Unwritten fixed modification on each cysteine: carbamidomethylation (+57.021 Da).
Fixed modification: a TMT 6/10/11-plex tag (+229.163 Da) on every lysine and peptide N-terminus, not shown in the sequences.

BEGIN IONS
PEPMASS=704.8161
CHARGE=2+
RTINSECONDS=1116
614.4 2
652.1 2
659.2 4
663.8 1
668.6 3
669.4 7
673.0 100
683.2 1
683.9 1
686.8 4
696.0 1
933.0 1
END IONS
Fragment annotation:
ion	m/z
y5-NH3	669.4
Shortlist:
1. M(+15.99)VCSSTCYR, 90%
Modifications: oxidation on M1
Chemical formula: C53[13C]4H94N15[15N]O19S3
Calculated monoisotopic mass: 1407.6148 Da
Precursor error: +2.0 ppm
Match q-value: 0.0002
Observed mass: 1407.618 Da
Order not fixed by the main ion series: M1-R9

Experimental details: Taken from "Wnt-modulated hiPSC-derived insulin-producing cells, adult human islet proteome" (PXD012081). Organism of origin: Homo sapiens. Sample conditions: run type: fraction series; material: hiPSC-derived pancreatic endocrine cells and adult pancreatic islets (mixed in TMT pool); extract: basic pH reversed-phase peptide fraction. Peptides were generated by digestion with trypsin. Recorded with CID fragmentation (instrument: Orbitrap Fusion). Fragments were measured at unit resolution, so match them within 0.5 m/z.